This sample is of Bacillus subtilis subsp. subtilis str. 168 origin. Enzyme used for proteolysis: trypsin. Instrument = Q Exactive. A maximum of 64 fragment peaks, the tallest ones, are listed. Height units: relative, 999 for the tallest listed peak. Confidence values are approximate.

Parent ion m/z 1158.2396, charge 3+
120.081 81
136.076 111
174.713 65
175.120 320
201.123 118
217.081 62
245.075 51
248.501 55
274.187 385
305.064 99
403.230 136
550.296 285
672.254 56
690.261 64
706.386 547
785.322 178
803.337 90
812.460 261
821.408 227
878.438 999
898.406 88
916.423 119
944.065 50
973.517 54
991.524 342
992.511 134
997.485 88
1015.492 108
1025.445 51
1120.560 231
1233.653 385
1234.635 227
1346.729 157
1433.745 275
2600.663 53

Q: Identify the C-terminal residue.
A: Arginine, i.e. R.

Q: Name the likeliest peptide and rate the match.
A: TDEDQTILVYDLGGGTFDVSILELGDGVFEVR
Assignment confidence: very high
Runners-up: -

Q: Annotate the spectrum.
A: imm(F) = 120.08, imm(Y) = 136.08, y1 = 175.12, internal-SI = 201.12, b2 = 217.08, internal-DE = 245.08, y2 = 274.19, y3 = 403.23, y4 = 550.30, b6-H2O = 672.25, b6 = 690.26, y6 = 706.39, b7-H2O = 785.32, b7 = 803.34, y7 = 821.41, y8 = 878.44, b8-H2O = 898.41, b8 = 916.42, y9-H2O = 973.52, y9 = 991.52, b9-H2O = 997.49, b9 = 1015.49, y10 = 1120.56, y11 = 1233.65, y12 = 1346.73, y13 = 1433.75

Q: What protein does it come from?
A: Chaperone protein DnaK (dnaK, P17820), residues 158 to 189.